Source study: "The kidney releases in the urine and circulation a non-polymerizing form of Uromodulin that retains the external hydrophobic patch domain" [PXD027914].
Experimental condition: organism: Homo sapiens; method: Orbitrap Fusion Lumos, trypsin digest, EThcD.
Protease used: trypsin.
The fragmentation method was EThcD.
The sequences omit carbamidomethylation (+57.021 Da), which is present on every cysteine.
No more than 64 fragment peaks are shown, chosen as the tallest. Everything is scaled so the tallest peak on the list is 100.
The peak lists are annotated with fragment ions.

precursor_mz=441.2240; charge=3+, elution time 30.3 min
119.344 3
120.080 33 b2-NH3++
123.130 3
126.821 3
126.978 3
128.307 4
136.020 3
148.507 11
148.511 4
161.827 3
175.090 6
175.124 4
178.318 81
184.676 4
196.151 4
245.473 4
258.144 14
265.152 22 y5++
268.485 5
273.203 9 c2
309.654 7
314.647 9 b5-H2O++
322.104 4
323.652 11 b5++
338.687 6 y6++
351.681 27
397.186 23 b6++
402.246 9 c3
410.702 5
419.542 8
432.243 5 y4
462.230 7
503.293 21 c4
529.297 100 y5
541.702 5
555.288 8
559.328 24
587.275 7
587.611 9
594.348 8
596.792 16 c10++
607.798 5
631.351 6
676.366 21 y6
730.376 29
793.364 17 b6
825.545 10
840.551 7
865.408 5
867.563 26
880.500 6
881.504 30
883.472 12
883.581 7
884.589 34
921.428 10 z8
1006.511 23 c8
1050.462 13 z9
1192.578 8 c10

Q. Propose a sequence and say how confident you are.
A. RVETCFPVEGK (99%)

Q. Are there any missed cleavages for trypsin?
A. The chain stayed uncut after R1, which makes 1.